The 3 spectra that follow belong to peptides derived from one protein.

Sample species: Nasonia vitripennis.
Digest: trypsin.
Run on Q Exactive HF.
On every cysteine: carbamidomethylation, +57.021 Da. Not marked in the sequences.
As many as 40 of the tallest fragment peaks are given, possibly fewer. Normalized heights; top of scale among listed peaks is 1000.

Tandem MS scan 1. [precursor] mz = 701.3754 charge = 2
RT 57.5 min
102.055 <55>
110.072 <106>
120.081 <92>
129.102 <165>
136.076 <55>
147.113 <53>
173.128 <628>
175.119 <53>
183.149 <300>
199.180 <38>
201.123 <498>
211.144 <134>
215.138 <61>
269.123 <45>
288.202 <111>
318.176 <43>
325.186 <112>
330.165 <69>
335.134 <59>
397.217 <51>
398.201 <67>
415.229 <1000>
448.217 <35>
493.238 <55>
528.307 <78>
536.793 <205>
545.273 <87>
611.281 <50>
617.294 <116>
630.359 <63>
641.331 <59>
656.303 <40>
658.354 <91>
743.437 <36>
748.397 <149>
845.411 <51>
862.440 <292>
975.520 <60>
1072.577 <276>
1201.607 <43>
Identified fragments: 102.055 [immonium E], 129.102 [y1-H2O+], 136.076 [immonium Y], 147.113 [y1+], 173.128 [a2+], 183.149 [int(PI-CO)], 201.123 [b2+], 211.144 [int(PI)], 269.123 [int(PGN)], 318.176 [y3+], 325.186 [int(PIN)], 330.165 [b3+], 335.134 [int(NGY)], 397.217 [y4-H2O+], 398.201 [y4-NH3+], 415.229 [y4+], 448.217 [int(INGY)], 536.793 [y10++], 545.273 [int(PINGY)], 658.354 [int(PINGYI)], 748.397 [y7+], 845.411 [y8-NH3+], 862.440 [y8+], 975.520 [y9+], 1072.577 [y10+]
Peptide: SLEPINGYIPGNK (0.99)

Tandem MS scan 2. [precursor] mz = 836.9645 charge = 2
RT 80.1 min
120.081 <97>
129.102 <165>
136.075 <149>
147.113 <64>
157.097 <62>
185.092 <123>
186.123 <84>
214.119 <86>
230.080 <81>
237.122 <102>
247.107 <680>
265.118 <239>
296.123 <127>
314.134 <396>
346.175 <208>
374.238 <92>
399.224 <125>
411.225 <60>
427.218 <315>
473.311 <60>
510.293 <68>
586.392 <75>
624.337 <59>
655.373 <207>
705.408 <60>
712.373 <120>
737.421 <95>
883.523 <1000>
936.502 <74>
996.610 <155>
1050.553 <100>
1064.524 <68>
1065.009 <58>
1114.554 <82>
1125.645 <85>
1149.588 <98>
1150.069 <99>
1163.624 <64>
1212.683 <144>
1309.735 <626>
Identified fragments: 129.102 [y1-H2O+], 136.075 [immonium Y], 147.113 [y1+], 157.097 [int(PS-CO)], 185.092 [int(PS)], 186.123 [int(VN-CO)], 214.119 [int(VN)], 237.122 [a2+], 247.107 [b2-H2O+], 265.118 [b2+], 296.123 [int(PSE-H2O)], 314.134 [int(PSE)], 346.175 [b3-H2O+], 374.238 [y3+], 411.225 [int(ELPA)], 427.218 [int(PSEL)], 473.311 [y4+], 510.293 [int(PAELV)], 586.392 [y5+], 624.337 [int(PAELVN)], 655.373 [y12++], 883.523 [y8+], 996.610 [y9+], 1125.645 [y10+], 1212.683 [y11+], 1309.735 [y12+]
Peptide: YTVPSELPAELVNIK (0.99)

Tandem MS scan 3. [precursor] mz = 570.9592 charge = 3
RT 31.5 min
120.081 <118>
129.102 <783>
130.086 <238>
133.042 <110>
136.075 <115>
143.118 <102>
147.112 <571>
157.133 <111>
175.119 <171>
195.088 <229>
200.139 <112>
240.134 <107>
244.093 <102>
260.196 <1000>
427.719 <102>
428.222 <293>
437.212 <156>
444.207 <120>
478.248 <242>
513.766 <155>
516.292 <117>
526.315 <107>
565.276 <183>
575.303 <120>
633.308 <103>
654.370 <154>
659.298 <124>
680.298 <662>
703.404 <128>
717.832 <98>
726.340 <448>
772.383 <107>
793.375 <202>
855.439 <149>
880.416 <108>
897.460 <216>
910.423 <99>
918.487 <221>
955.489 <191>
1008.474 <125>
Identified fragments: 129.102 [y1-H2O+], 130.086 [y1-NH3+], 147.112 [y1+], 195.088 [b2+], 244.093 [int(QD)], 260.196 [y2+], 437.212 [b4+], 444.207 [int(QDIS)], 516.292 [y9++], 565.276 [b5+], 575.303 [y5+], 633.308 [b11++], 680.298 [b6+], 717.832 [b13-NH3++], 726.340 [b13++], 793.375 [b7+], 880.416 [b8+], 918.487 [y8+], 1008.474 [b9+]
Peptide: HGLEQDISQKEADIK (0.99)

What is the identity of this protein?
Epidermal growth factor receptor substrate 15-like 1 (A0A7M7Q5C0).

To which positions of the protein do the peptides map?
SLEPINGYIPGNK (72-84), YTVPSELPAELVNIK (133-147), HGLEQDISQKEADIK (315-329).

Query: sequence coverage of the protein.
43 of 687 residues covered (6%).